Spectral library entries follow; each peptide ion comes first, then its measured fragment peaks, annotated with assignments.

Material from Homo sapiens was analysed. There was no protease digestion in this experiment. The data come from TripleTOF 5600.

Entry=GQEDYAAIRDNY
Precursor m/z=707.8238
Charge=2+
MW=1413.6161
147.076 <22>
169.065 <16> = b2-NH3
186.081 <9>
259.093 <14>
271.134 <10>
286.151 <11>
315.183 <17>
383.225 <10>
423.155 <14>
429.278 <16>
489.202 <15>
523.292 <16>
530.196 <11>
533.243 <14>
567.256 <29> = y4
577.280 <14>
588.316 <11>
593.233 <19> = b5
615.279 <15> = y10(2+)
634.369 <11>
647.239 <9> = b6-NH3
664.277 <14> = b6
680.334 <29> = y5
685.310 <9>
698.830 <18> = p-H2O(2+)
714.339 <12>
751.378 <95> = y6
805.396 <10> = y7-NH3
822.424 <90> = y7
848.422 <9>
856.401 <12>
858.373 <21>
874.428 <9>
875.406 <19>
877.401 <44>
907.393 <9>
910.456 <13>
965.504 <10>
985.489 <72> = y8
994.518 <13>
1004.501 <16> = b9
1038.498 <10>
1040.436 <13>
1048.475 <10>
1066.485 <10>
1083.474 <10> = y9-NH3
1100.517 <48> = y9
1119.516 <10> = b10
1125.534 <17>
1136.496 <22>
1152.510 <28>
1154.530 <95>
1155.602 <17>
1229.556 <100> = y10
1237.567 <11>
1238.660 <12>
1239.663 <13>
1263.633 <14>
1265.582 <14>
1266.573 <14>
1267.607 <91>
1286.564 <12>
1413.640 <45>
1669.643 <12>
$$$$
Confidence: 0.99

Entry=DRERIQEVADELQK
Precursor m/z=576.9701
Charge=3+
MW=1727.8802
102.058 <9> = imm. E
130.089 <13> = y1-NH3
147.113 <12> = y1
201.127 <11>
240.137 <5>
257.160 <15> = y2-H2O
257.198 <25>
258.147 <20> = y2-NH3
275.173 <5> = y2
450.244 <7>
513.782 <6> = b8(2+)
515.260 <6>
517.295 <8> = y4
517.304 <7>
549.288 <17> = b9(2+)
549.298 <16>
571.297 <12> = p-NH3(3+)
571.309 <8>
598.293 <6> = b10-NH3(2+)
606.803 <82> = b10(2+)
606.818 <72>
607.289 <6>
653.336 <9> = b5-NH3
653.348 <8>
671.292 <6>
671.325 <48> = b11(2+)
703.367 <6> = y6
713.892 <8>
781.377 <5>
781.400 <11> = b6-NH3
781.420 <6>
791.895 <32> = b13(2+)
812.432 <6>
910.404 <6>
910.420 <8>
910.438 <26> = b7-NH3
910.487 <11>
927.473 <11> = b7
927.506 <5>
1079.498 <13>
1113.581 <7>
1114.619 <8>
1140.611 <10>
1195.561 <6> = b10-NH3
1226.608 <9>
1313.654 <20> = a11
1313.678 <15>
1324.625 <5> = b11-NH3
1339.681 <6>
1341.600 <27>
1341.642 <59> = b11
1341.692 <100>
1426.641 <18>
1454.697 <32>
1454.729 <21> = b12
1454.762 <20>
1454.771 <24>
1471.756 <7>
1554.792 <14>
1554.835 <7>
1582.887 <5>
1600.800 <5>
1613.831 <8>
1613.886 <19> = y13
$$$$
Confidence: 0.99